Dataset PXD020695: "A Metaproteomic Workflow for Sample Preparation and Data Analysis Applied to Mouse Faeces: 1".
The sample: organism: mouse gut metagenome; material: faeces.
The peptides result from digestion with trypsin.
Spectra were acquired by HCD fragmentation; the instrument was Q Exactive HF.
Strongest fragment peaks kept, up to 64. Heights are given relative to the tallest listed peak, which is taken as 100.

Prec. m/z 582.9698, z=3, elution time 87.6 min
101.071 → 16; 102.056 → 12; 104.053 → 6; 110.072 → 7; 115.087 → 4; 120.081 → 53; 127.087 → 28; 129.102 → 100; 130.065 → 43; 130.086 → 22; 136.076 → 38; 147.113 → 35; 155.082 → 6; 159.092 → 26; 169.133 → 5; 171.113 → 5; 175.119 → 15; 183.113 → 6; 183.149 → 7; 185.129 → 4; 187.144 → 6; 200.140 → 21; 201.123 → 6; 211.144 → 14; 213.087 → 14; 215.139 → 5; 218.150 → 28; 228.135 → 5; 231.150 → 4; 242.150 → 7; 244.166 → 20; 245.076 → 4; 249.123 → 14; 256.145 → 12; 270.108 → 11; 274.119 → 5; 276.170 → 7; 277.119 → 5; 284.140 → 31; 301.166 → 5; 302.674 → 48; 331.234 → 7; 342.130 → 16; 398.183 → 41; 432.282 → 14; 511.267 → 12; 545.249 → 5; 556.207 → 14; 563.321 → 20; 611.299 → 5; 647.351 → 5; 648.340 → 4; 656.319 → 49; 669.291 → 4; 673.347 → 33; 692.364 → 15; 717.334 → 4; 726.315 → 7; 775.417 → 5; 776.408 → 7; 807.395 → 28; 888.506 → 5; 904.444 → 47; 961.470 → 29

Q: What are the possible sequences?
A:
#1 KFPWNIGPDEMTIAK, near certain, 99%

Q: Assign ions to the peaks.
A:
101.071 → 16 [none]; 102.056 → 12 [E immonium]; 104.053 → 6 [M immonium]; 110.072 → 7 [none]; 115.087 → 4 [none]; 120.081 → 53 [F immonium]; 127.087 → 28 [none]; 129.102 → 100 [y1-H2O]; 130.065 → 43 [none]; 130.086 → 22 [y1-NH3]; 136.076 → 38 [none]; 147.113 → 35 [y1]; 155.082 → 6 [none]; 159.092 → 26 [W immonium]; 169.133 → 5 [none]; 171.113 → 5 [none]; 175.119 → 15 [none]; 183.113 → 6 [none]; 183.149 → 7 [none]; 185.129 → 4 [none]; 187.144 → 6 [none]; 200.140 → 21 [y2-H2O]; 201.123 → 6 [y2-NH3]; 211.144 → 14 [none]; 213.087 → 14 [none]; 215.139 → 5 [none]; 218.150 → 28 [y2]; 228.135 → 5 [none]; 231.150 → 4 [none]; 242.150 → 7 [none]; 244.166 → 20 [none]; 245.076 → 4 [none]; 249.123 → 14 [none]; 256.145 → 12 [none]; 270.108 → 11 [int. GPD]; 274.119 → 5 [none]; 276.170 → 7 [b2]; 277.119 → 5 [none]; 284.140 → 31 [none]; 301.166 → 5 [none]; 302.674 → 48 [none]; 331.234 → 7 [y3]; 342.130 → 16 [int. PDE]; 398.183 → 41 [int. PWN]; 432.282 → 14 [y4]; 511.267 → 12 [int. PWNI]; 545.249 → 5 [int. FPWN]; 556.207 → 14 [none]; 563.321 → 20 [y5]; 611.299 → 5 [none]; 647.351 → 5 [none]; 648.340 → 4 [none]; 656.319 → 49 [b5-NH3]; 669.291 → 4 [none]; 673.347 → 33 [b5]; 692.364 → 15 [y6]; 717.334 → 4 [none]; 726.315 → 7 [none]; 775.417 → 5 [none]; 776.408 → 7 [none]; 807.395 → 28 [y7]; 888.506 → 5 [none]; 904.444 → 47 [y8]; 961.470 → 29 [y9]

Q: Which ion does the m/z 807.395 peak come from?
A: m/z 807.395 = y7; the last 7 residues (DEMTIAK), charge 1+.

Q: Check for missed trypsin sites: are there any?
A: Missed after K1; count 1.